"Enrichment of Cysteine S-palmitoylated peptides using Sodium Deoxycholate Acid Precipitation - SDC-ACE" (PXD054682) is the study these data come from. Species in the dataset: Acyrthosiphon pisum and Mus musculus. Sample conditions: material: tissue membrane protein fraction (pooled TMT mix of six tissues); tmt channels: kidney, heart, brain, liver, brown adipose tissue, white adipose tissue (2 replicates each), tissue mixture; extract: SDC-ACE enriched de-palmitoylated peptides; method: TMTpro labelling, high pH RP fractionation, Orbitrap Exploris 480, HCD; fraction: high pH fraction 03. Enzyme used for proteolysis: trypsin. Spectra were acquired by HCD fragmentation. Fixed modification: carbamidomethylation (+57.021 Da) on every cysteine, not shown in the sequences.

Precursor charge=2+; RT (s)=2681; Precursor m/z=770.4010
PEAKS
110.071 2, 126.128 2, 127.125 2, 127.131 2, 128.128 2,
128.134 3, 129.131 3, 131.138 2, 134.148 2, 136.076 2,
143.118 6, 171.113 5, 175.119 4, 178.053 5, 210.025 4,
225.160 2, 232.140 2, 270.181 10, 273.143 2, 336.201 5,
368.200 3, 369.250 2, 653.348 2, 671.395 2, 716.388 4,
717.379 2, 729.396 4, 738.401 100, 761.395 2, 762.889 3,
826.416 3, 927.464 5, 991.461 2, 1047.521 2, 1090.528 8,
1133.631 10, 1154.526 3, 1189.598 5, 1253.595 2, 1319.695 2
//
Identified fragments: 175.119 [y1+ +R], 232.140 [y2+ +G], 171.113 [b2+ +GI], 270.181 [b3+ +V], 369.250 [b4+ +V], 671.395 [y6-CH4SO+], 717.379 [y6-H2O+], 991.461 [y9-NH3+], 1154.526 [y10-NH3+], 1253.595 [y11-NH3+], 143.118 [a2+], 738.401 [p-CH4SO++], 761.395 [p-H2O++], 136.076 [Y immonium]
First choice: GIVVYTGDRTVM[Oxidation]GR, 0.90
Mods: oxidation on M12; Molecular formula: C65H110N20O21S; Theoretical neutral mass: 1538.7875 Da; Error: -0.0 ppm; Share of listed intensity explained: 62%; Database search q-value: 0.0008; Protein: Sodium/potassium-transporting ATPase subunit alpha-1 (Atp1a1, Q8VDN2); Location: 256-269; Organism: Mus musculus; Measured neutral mass: 1538.787 Da; Residues the ladder does not order: G1-I2, Y5-M12